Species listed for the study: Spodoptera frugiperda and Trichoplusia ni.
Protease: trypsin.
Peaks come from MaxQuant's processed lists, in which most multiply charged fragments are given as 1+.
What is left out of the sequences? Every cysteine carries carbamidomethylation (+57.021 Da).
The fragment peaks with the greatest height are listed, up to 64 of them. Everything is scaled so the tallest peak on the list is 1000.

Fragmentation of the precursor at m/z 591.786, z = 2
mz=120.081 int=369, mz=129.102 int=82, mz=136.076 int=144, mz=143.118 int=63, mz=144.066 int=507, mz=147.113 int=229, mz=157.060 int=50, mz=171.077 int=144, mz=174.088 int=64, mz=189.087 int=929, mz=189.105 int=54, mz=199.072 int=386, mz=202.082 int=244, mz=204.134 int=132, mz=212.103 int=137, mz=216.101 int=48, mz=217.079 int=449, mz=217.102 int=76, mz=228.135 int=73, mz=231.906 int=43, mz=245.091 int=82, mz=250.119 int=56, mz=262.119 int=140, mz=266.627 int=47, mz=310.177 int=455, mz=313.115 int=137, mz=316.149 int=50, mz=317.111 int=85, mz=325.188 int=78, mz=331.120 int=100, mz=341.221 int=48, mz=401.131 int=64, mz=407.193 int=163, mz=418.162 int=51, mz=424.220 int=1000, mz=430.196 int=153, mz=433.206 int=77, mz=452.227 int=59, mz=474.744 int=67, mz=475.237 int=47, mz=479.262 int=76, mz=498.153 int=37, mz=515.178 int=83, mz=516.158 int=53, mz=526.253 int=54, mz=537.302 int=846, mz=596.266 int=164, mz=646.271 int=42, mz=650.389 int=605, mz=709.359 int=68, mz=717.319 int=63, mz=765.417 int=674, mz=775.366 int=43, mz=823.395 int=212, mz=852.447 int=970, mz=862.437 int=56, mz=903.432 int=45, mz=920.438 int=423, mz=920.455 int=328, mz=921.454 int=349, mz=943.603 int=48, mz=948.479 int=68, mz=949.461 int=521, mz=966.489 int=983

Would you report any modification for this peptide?
Modifications to report: none.

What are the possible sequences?
- DTNSDIINYK (99%)

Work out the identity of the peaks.
- 129.102: y1-H2O
- 136.076: immonium Y
- 147.113: y1
- 174.088: internal-NS-CO
- 189.087: a2
- 199.072: b2-H2O
- 202.082: internal-NS
- 216.101: internal-TN
- 217.079: b2
- 228.135: internal-IN
- 310.177: y2
- 313.115: b3-H2O
- 316.149: internal-SDI
- 317.111: internal-NSD
- 341.221: internal-IIN
- 401.131: b4-NH3
- 407.193: y3-NH3
- 418.162: b4
- 424.220: y3
- 430.196: internal-NSDI
- 474.744: y8-H2O++
- 475.237: y8-NH3++
- 515.178: b5-H2O
- 516.158: b5-NH3
- 537.302: y4
- 646.271: b6
- 650.389: y5
- 765.417: y6
- 852.447: y7
- 948.479: y8-H2O
- 949.461: y8-NH3
- 966.489: y8

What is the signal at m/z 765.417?
The peak at m/z 765.417 is the ion y6, which here means the last 6 residues (DIINYK), charge 1+.

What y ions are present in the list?
y1, y2, y3, y4, y5, y6, y7 and y8.